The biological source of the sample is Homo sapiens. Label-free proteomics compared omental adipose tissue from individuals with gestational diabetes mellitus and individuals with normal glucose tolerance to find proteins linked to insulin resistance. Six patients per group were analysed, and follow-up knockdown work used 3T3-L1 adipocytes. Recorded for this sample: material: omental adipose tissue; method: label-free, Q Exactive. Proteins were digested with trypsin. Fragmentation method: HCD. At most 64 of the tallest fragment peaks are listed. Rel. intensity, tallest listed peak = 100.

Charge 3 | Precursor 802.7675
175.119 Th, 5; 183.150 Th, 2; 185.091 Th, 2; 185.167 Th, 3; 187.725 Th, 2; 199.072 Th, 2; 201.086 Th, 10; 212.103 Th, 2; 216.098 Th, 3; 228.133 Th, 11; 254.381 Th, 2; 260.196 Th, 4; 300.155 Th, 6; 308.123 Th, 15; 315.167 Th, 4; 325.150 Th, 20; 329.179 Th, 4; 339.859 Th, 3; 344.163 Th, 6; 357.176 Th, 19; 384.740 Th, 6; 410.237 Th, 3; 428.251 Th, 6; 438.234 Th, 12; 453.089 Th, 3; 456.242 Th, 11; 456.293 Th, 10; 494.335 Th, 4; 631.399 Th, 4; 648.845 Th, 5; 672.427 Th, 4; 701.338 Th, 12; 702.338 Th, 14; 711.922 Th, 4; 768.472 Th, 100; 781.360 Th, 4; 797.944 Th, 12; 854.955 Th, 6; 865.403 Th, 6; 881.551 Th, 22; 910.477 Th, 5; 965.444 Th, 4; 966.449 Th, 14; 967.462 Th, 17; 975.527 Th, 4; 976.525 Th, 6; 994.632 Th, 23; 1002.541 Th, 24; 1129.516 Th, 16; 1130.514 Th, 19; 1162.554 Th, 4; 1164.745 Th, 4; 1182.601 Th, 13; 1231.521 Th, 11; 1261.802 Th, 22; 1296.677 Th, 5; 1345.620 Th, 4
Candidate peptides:
1. GVAEVLQDGDC[Carbamidomethyl]PAVLIPSKPLAR with an M+1 precursor (probable, 90%)
Modifications: carbamidomethylation on C11; Formula: C105H177N29O33S; Theoretical neutral mass: 2404.2784 Da; Matched intensity: 55%; Source protein: Choline transporter-like protein 2 (SLC44A2, Q8IWA5); Protein's organism: Homo sapiens
Fragment matches:
mz,ion
175.119,y(1)
456.293,y(4)
768.472,y(7)
384.740,y(7)²⁺
881.551,y(8)
994.632,y(9)
1164.745,y(11)
1261.802,y(12)
631.399,y(12)²⁺
854.955,y(16)²⁺
975.527,y(18)²⁺
228.133,b(3)
357.176,b(4)
456.242,b(5)
910.477,y(17)-NH3²⁺
438.234,b(5)-H2O
966.449,b(10)-H2O
329.179,a(4)
428.251,a(5)
185.091,int PS
201.086,int AE
300.155,int VAE
410.237,int PSKP
494.335,int PAVLI